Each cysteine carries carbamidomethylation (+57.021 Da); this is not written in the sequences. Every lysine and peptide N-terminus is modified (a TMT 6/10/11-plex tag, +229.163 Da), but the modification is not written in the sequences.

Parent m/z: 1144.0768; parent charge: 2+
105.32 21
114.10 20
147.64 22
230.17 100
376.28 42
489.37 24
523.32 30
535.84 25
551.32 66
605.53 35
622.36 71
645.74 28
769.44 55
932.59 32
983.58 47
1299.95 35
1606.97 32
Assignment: TGYAFVDCPDEGWALK (prob. 0.90)
Formula: C99[13C]8H157N21[15N]2O30S
Monoisotopic mass: 2286.1397 Da
Bond coverage: 7 of 15
Protein: Insulin-like growth factor 2 mRNA-binding protein 3 (Igf2bp3, Q9CPN8)
Location: 37-52
Protein's organism: Mus musculus
Peak annotations:
m/z 376.28: y1
m/z 489.37: y2
m/z 932.59: y6
m/z 551.32: b3
m/z 622.36: b4
m/z 769.44: b5
m/z 983.58: b7
m/z 523.32: a3

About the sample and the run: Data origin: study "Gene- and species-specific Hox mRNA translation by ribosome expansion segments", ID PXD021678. This one is from Mus musculus. The study asks how a stem-loop in the 5' UTR of mouse Hoxa9 mRNA recruits ribosomes through rRNA expansion segment ES9S. RNA-protein complexes were pulled down with 4xS1m-aptamer fusion RNAs (Hoxa9 elements P3 and P4 in C3H/10T1/2 cell lysate; Hoxa9 IRES180 and an unrelated viral IRES in E11.5 embryo lysate) against an aptamer-only control, and quantified by TMT 6plex. Experimental condition: strain: FVB; material: embryo lysate; time: embryonic day 11.5; extract: 4xS1m aptamer RNA pulldown, RNase A eluate. Digestion: trypsin. MS instrument: LTQ Orbitrap Elite | fragmentation: HCD. Low-resolution MS/MS; allow 0.5 m/z on fragment masses.